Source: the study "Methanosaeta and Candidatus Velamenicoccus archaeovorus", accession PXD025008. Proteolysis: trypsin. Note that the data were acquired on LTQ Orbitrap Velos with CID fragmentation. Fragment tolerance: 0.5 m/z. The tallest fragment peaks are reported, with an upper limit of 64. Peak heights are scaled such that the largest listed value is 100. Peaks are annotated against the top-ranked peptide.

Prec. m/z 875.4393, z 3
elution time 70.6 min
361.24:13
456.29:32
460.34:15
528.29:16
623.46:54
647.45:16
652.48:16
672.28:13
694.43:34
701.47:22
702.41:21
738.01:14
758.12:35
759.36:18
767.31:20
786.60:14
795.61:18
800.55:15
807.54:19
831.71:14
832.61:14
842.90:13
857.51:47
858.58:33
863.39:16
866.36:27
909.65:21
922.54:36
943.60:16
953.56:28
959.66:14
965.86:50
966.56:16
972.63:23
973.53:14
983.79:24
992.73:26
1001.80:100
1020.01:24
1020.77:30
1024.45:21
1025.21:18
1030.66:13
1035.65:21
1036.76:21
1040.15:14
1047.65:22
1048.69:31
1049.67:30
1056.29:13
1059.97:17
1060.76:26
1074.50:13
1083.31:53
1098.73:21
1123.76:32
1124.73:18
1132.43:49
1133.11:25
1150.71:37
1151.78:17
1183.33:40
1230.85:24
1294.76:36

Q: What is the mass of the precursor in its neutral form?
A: Subtract 1.00728 from the m/z and multiply the result by 3: 2623.296 Da.

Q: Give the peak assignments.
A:
361.24,y3
460.34,y4
528.29,b4
623.46,y5
672.28,b6
694.43,y6
738.01,b14^2
786.60,b15-H2O^2
795.61,b15^2
807.54,y7
909.65,b17^2
922.54,y8
965.86,b18^2
992.73,b19-H2O^2
1001.80,b19^2
1020.77,y19^2
1035.65,y9
1074.50,b10
1083.31,b20^2
1098.73,y21^2
1123.76,b21-H2O^2
1132.43,b21^2
1150.71,y10
1151.78,y10 isotope
1183.33,b22^2
1230.85,b23-H2O^2

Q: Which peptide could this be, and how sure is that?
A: WNQVGSSNSNATDIDLDLAYVTLK [0.90]

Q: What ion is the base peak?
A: Peak at m/z 1001.80, assigned b19^2: the first 19 residues (WNQVGSSNSNATDIDLDLA), charge 2+.